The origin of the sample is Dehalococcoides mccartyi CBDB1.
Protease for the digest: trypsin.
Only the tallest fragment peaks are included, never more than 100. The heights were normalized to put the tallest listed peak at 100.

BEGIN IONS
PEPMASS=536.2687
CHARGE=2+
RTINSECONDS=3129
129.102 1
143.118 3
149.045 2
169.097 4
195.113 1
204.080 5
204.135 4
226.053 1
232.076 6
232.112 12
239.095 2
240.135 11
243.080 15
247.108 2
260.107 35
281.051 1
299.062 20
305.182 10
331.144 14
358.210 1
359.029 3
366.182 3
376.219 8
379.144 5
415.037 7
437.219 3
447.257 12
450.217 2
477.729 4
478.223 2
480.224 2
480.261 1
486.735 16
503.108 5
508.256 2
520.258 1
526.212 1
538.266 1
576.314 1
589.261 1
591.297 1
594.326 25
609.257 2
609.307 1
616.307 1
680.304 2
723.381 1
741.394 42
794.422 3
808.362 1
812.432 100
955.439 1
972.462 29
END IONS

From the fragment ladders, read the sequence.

The precursor has m/z 536.2687 and charge 2+, which gives a neutral mass of 1070.523 Da.

y ladder (C-terminus first), start = water + proton (19.018):
y2 204.135: +185.117 = a gap that may be G + K (this step gives no order)
y3 305.182: +101.047 = T
y4 376.219: +71.037 = A
y5 447.257: +71.038 = A
y6 594.326: +147.069 = F
y7 741.394: +147.068 = F
y8 812.432: +71.038 = A
y9 972.462: +160.030 = C(+57.02)
Going from the last y ion to the whole peptide (MH+): 99.07 = V

b series, N-terminal end first, starting from the mass of a proton (1.007):
b2 260.107: +259.100 = a gap that may be C(+57.02) + V, or M + Q (this step gives no order)
b3 331.144: +71.037 = A

Reading, N- to C-terminus: VC(cam)AFFAAT[185.117 Da] (unresolved stretches are given as masses).

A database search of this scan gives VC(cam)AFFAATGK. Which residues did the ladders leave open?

- GK: calculated 185.116, observed 185.117
The peptide's calculated mass is 1070.522 Da.

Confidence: very high, 99%
Peaks accounted for: 812.432 [y8]; 741.394 [y7]; 260.107 [b2]; 972.462 [y9]; 594.326 [y6]; 486.735 [y9²⁺]; 331.144 [b3]; 447.257 [y5]; 232.112 [a2]; 305.182 [y3]; 376.219 [y4]; 232.076 [int. C(cam)A]; 379.144 [int. C(cam)AF]; 204.080 [int. C(cam)A-CO]; 204.135 [y2]; 477.729 [y9-H2O²⁺]; 794.422 [y8-H2O]; 437.219 [int. AFFA]; 366.182 [int. AFF]; 478.223 [y9-NH3²⁺]; 526.212 [int. C(cam)AFF]; 955.439 [y9-NH3]; 723.381 [y7-H2O]; 576.314 [y6-H2O]; 129.102 [y1-H2O]; 358.210 [y4-H2O]